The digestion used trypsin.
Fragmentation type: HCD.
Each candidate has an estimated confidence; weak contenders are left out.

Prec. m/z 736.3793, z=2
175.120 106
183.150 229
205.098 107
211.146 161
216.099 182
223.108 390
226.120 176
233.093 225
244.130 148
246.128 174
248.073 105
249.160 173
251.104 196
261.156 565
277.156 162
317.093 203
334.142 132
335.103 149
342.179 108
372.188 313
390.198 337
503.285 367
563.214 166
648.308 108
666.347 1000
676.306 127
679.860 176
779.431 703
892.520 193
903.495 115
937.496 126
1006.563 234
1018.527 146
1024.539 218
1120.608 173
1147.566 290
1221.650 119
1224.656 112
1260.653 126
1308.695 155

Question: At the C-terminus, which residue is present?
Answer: Lysine, K.

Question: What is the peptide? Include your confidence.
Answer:
* YSTNNLIYIENK, confident

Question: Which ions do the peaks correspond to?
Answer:
  216.099 TN internal
  223.108 a2
  233.093 b2-H2O
  244.130 y2-NH3
  249.160 IY-CO internal
  251.104 b2
  261.156 y2
  277.156 IY internal
  334.142 b3-H2O
  342.179 NNL internal
  372.188 y3-H2O
  390.198 y3
  503.285 y4
  563.214 b5-NH3
  666.347 y5
  676.306 b6-NH3
  779.431 y6
  892.520 y7
  1006.563 y8
  1120.608 y9
  1221.650 y10
  1308.695 y11
Probable second peptide in the scan: IPIEDGSGEVVLSR [z=2] - y1 175.120, b2 211.146, y9 903.495, y10 1018.527, y11 1147.566, y12 1260.653